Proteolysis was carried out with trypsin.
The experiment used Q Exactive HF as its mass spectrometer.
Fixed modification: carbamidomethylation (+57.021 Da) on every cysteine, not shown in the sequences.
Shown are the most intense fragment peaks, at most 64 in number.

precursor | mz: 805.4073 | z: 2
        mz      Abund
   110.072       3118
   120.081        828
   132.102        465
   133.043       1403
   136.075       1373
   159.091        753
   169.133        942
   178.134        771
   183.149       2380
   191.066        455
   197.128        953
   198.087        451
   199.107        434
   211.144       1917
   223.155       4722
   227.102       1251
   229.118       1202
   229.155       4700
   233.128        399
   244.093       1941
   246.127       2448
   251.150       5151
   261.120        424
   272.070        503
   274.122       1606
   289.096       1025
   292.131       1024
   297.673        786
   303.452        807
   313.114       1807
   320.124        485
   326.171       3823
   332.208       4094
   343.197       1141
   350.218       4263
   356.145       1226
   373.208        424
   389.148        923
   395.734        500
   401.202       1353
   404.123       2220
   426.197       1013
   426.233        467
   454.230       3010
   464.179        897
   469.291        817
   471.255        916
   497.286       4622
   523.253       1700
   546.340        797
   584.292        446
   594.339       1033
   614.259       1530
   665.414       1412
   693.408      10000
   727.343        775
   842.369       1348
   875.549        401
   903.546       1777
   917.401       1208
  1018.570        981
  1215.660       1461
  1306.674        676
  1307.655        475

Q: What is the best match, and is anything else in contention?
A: HIVFPVPIDQCIDG (prob. 99%)

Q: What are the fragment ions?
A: Imm-H = 110.072 | Imm-F = 120.081 | Imm-C(cam) = 133.043 | internal PV-CO = 169.133 | internal PI-CO = 183.149 | y2 = 191.066 | internal PV = 197.128 | internal PI = 211.144 | a2 = 223.155 | internal ID = 229.118 | internal DQ = 244.093 | internal CI-CO = 246.127 | b2 = 251.150 | internal CI = 274.122 | internal QC = 289.096 | internal PID = 326.171 | b3-H2O = 332.208 | b3 = 350.218 | internal CID = 389.148 | b7++ = 395.734 | internal DQC = 404.123 | internal PIDQ = 454.230 | y4 = 464.179 | a4 = 469.291 | b4 = 497.286 | b5 = 594.339 | internal PIDQC = 614.259 | a6 = 665.414 | b6 = 693.408 | internal PIDQCI = 727.343 | a8 = 875.549 | b8 = 903.546 | y8 = 917.401 | b9 = 1018.570

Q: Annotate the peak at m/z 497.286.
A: m/z 497.286 is identified as b4, representing the first 4 residues (HIVF), charge 1+.

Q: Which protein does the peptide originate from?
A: Neutrophil gelatinase-associated lipocalin (LCN2, P80188), residues 185 to 198.

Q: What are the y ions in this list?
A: y2, y4 and y8.